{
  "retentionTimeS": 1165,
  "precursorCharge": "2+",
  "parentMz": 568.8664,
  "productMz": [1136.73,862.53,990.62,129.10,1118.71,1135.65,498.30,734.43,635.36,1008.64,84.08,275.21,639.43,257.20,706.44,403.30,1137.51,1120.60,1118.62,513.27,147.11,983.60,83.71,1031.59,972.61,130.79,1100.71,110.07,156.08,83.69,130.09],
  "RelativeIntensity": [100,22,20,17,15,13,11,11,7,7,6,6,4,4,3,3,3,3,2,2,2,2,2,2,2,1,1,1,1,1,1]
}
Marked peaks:
Imm-K-NH3 84.08
Imm-H 110.07
y1-H2O 129.10
y1-NH3 130.09
y1 147.11
y2-H2O 257.20
y2 275.21
y3 403.30
b4 498.30
b5 635.36
y5 639.43
a6 706.44
b6 734.43
b7 862.53
b8-H2O 972.61
b8 990.62
p 1136.73
Likeliest peptide: RLIDHVKKK
Certainty: secure, 99%
Mods: none
Theoretical neutral mass: 1135.7190 Da
Error: -0.6 ppm
Intensity explained: 80%
Bond coverage: 5 of 8
Protein match: ATP-dependent RNA helicase DDX42 (DDX42, Q86XP3)
Species: Homo sapiens
Precursor neutral mass: 1135.718 Da

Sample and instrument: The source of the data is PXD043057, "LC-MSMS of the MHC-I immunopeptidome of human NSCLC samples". The analysed material came from Homo sapiens. Conditions of this sample: material: lung tumor tissue; clinical group: non-small cell lung carcinoma; extract: MHC class I immunoprecipitation (W6/32), eluted peptides. The spectra come from peptides that were not subjected to protease digestion. What were the spectra measured on? orbitrap.